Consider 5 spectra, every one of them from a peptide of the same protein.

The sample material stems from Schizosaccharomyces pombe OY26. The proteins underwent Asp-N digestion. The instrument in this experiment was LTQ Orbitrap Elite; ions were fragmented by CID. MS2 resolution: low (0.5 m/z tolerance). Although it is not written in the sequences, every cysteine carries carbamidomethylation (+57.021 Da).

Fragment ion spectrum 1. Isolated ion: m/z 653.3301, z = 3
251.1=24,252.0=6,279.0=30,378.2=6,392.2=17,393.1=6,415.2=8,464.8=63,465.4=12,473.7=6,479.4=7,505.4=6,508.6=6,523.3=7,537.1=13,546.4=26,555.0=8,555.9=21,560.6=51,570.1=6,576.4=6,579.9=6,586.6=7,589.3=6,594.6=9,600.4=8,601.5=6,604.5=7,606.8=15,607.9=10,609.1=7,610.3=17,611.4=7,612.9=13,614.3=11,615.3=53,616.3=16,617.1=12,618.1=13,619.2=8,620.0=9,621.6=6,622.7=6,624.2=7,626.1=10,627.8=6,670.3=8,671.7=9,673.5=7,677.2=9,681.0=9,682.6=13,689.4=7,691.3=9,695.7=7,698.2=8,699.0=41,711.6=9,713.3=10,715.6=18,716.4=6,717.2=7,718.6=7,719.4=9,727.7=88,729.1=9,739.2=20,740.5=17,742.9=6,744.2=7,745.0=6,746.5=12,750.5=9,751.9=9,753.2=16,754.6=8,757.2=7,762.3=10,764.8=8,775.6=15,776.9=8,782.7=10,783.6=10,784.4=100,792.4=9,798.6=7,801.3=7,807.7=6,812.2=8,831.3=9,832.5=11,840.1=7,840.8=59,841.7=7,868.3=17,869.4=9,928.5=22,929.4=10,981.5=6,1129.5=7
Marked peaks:
y5 610.3
y6 739.2
y7 868.3
y8 981.5
y10++ 612.9
y12++ 727.7
y13++ 784.4
y14++ 840.8
y14+++ 560.6
y15+++ 615.3
b2 279.0
b3 392.2
b4 505.4
b7-H2O 831.3
a2 251.1
b3 M+1 393.1
y5 M+1 611.4
y7 M+1 869.4
First choice: DYLITKDKLEEGENYK (0.99)

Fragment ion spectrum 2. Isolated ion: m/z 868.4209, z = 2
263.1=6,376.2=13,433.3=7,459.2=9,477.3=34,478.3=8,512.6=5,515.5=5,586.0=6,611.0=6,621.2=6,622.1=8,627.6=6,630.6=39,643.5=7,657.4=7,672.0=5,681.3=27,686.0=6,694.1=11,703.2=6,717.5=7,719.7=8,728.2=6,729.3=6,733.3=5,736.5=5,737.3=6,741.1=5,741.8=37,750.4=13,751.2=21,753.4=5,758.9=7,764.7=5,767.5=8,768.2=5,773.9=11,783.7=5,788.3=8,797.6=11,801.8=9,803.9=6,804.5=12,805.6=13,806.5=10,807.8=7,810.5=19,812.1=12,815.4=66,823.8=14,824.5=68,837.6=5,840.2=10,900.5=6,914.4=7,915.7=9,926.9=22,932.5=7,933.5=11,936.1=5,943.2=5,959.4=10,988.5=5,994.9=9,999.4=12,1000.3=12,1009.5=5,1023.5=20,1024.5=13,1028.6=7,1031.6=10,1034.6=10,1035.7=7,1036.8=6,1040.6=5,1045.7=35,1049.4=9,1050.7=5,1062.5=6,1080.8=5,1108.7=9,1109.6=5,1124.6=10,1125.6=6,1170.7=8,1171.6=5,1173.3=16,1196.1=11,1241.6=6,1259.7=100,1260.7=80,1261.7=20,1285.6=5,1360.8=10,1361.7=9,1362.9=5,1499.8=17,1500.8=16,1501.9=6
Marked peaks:
y4 433.3
y6 657.4
y7 804.5
y8 933.5
y9 1034.6
y11 1259.7
y11++ 630.6
y12 1360.8
b2 263.1
b3 376.2
b4 477.3
b8 932.5
b13 1499.8
b13++ 750.4
y11-H2O 1241.6
b4-H2O 459.2
b8-H2O 914.4
b9-NH3 1062.5
b11-H2O 1285.6
b4 M+1 478.3
y9 M+1 1035.7
y11 M+1 1260.7
y12 M+1 1361.7
b13 M+1 1500.8
First choice: DFLTPQTEFHSPVFA (0.99)

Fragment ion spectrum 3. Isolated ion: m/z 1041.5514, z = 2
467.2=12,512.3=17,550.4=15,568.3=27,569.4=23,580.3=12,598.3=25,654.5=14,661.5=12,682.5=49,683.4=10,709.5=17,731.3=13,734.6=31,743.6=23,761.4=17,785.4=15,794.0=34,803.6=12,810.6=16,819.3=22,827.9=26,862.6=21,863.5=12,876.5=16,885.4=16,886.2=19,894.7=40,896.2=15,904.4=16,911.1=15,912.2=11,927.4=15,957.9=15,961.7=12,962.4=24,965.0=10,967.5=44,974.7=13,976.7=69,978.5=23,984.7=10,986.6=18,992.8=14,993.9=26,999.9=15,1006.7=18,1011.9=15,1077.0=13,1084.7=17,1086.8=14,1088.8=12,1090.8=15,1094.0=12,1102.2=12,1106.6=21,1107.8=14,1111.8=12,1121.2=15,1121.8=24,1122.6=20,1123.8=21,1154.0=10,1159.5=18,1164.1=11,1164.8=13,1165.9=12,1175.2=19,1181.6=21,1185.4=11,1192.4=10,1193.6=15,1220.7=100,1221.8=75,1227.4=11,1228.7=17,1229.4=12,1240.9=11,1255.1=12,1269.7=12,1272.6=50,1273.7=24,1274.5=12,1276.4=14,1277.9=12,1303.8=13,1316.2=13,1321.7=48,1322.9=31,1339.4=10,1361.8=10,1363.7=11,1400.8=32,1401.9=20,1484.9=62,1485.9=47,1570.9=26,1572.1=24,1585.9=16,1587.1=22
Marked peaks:
y5 598.3
y6 761.4
y7 862.6
y11 1272.6
y12 1400.8
y14 1570.9
b5 512.3
b6 569.4
b7 682.5
b8 810.6
b12 1220.7
b13 1321.7
b14 1484.9
b15 1585.9
b17++ 894.7
y5-H2O 580.3
b13-H2O 1303.8
a7 654.5
b7 M+1 683.4
y7 M+1 863.5
b12 M+1 1221.8
y11 M+1 1273.7
b13 M+1 1322.9
y12 M+1 1401.9
b14 M+1 1485.9
y14 M+1 1572.1
First choice: DVALLGIKPDVVTYTSDYL (0.99)

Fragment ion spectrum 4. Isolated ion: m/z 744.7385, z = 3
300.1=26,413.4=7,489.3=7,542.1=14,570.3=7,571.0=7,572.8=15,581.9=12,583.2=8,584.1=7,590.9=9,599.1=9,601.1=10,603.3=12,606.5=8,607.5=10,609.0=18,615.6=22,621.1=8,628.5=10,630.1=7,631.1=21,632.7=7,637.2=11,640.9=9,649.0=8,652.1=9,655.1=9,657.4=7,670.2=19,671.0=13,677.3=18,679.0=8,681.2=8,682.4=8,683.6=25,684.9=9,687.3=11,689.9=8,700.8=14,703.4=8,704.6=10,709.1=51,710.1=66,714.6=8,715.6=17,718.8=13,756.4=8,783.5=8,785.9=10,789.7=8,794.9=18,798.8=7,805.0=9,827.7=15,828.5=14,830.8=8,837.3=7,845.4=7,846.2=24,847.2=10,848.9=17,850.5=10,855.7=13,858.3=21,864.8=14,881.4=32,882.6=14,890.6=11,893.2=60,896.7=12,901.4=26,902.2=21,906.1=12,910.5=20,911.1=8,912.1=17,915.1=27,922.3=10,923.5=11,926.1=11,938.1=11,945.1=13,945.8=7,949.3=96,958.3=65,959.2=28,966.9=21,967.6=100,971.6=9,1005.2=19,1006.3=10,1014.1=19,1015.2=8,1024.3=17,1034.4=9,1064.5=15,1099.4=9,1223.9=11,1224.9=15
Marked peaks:
y5 570.3
y8 881.4
y13++ 703.4
y16++ 846.2
y17++ 910.5
b3 300.1
b4 413.4
b5 542.1
b6 657.4
b7 756.4
y18-H2O++ 958.3
First choice: DAILEDVALLGIKPDVVTYTS (0.99)

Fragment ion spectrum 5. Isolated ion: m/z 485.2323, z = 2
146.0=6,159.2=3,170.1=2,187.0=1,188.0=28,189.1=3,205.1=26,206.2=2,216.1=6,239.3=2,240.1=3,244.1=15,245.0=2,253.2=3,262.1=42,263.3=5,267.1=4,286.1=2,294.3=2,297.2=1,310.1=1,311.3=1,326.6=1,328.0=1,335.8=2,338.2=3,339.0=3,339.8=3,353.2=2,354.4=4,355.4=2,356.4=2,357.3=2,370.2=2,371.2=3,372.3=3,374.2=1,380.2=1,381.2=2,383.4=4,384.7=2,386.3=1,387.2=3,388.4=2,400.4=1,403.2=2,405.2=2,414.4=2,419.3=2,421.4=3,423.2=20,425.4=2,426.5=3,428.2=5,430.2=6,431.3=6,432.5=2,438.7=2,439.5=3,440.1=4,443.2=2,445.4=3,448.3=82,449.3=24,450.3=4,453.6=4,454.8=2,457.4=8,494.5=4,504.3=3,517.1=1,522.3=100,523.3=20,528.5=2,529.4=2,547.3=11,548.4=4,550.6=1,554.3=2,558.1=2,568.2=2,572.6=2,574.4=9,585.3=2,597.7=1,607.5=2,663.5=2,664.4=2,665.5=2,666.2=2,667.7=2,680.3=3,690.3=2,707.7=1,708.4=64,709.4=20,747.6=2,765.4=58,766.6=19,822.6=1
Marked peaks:
y1 205.1
y2 262.1
y3 448.3
y4 547.3
b2 253.2
b4 423.2
b5 522.3
b6 708.4
b7 765.4
y2-H2O 244.1
y3-H2O 430.2
b4-H2O 405.2
b5-H2O 504.3
imm. W 159.2
y3 M+1 449.3
b5 M+1 523.3
y4 M+1 548.4
b6 M+1 709.4
b7 M+1 766.6
First choice: DHGLVWGW (0.99)

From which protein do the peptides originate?
Probable glutamate--tRNA ligase, cytoplasmic (gus1, O13775).

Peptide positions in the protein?
DAILEDVALLGIKPDVVTYTS (259-279), DVALLGIKPDVVTYTSDYL (264-282), DHGLVWGW (452-459), DYLITKDKLEEGENYK (636-651), DFLTPQTEFHSPVFA (652-666).

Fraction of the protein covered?
A total of 63 of 716 residues (9%).